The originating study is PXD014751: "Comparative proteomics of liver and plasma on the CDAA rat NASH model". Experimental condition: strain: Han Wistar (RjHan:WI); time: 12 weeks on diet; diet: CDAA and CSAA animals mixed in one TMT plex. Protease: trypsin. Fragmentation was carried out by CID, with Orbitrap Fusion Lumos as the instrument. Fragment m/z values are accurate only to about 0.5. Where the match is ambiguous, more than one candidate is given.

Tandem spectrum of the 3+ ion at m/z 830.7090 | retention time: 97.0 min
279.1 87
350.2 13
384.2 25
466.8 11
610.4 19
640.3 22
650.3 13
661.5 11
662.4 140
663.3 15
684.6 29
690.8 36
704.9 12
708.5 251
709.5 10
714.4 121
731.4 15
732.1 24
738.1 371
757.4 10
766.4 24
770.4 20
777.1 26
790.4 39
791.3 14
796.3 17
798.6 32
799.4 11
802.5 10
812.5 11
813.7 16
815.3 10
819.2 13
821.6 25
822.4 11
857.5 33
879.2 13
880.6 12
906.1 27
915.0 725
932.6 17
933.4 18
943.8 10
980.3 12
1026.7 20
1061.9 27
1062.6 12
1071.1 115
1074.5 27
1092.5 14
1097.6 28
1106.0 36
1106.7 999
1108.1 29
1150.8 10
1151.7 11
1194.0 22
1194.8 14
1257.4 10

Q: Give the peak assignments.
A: y2 (279.1), y7 (662.4), y11 (1074.5), b8^2 (640.3), b12^2 (857.5), b13^2 (915.0), b16^3 (690.8), b17^2 (1071.1), b17^3 (714.4), b18^2 (1106.7), b18^3 (738.1), b13-H2O^2 (906.1), b17-H2O^2 (1061.9), b18-H2O^2 (1097.6), b17-H2O^3 or b9^2 (708.5), y7+i (663.3)

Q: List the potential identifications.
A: (tmt)-YC(cam)RPESQEHPEADPGSAAPY
Confidence: 0.99

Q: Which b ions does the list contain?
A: b8, b12, b13, b16, b17 and b18.

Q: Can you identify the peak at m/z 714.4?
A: At m/z 714.4: b17^3, corresponding to the first 17 residues (YCRPESQEHPEADPGSA), charge 3+.

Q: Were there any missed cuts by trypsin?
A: None were missed.